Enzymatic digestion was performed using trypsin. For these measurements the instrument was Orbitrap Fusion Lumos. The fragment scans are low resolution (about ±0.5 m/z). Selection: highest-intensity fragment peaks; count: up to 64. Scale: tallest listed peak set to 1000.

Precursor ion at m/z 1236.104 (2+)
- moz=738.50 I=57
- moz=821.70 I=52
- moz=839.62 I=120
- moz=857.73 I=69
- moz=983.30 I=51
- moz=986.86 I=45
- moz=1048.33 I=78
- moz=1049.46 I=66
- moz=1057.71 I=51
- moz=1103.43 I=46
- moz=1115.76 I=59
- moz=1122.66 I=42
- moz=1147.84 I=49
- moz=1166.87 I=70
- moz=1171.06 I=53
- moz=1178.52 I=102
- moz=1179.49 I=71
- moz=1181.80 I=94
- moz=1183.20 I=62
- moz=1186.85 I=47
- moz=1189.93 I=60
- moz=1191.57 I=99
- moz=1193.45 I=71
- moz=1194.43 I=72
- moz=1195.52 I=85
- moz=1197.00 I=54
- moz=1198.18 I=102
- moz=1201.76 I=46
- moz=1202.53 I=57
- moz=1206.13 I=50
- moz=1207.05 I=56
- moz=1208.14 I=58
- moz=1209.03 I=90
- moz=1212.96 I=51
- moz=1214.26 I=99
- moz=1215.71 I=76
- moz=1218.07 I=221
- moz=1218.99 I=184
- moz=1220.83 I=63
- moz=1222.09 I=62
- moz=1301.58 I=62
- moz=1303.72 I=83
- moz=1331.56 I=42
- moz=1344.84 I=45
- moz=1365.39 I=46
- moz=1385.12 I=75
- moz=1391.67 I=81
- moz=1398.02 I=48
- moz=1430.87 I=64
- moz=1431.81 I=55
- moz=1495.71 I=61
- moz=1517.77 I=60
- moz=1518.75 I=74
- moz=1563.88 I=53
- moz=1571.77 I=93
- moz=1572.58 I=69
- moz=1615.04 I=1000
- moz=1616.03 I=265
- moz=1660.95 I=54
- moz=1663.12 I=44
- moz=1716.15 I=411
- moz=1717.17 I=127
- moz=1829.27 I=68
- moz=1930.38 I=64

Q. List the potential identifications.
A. {"LEDIATLTPSSIDEM(+15.99)IQEFFR": 0.99}

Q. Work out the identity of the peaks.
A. b7-H2O 738.50, y6-H2O 821.70, y6 or b8-H2O 839.62, b8 857.73, y7 986.86, y18 2+ 1057.71, y8 1115.76, y11 1430.87, y11 isotope 1431.81, y12 1517.77, y13 1615.04, y13 isotope 1616.03, y14 1716.15, y14 isotope 1717.17, y15 1829.27

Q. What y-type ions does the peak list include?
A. y7, y8, y11, y12, y13, y14, y15 and y18.

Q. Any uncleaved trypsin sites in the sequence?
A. None present.

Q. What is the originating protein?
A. Uncharacterized protein (SELMODRAFT_138880, D8TG98), residues 167 to 187 (shared; other genes: 1).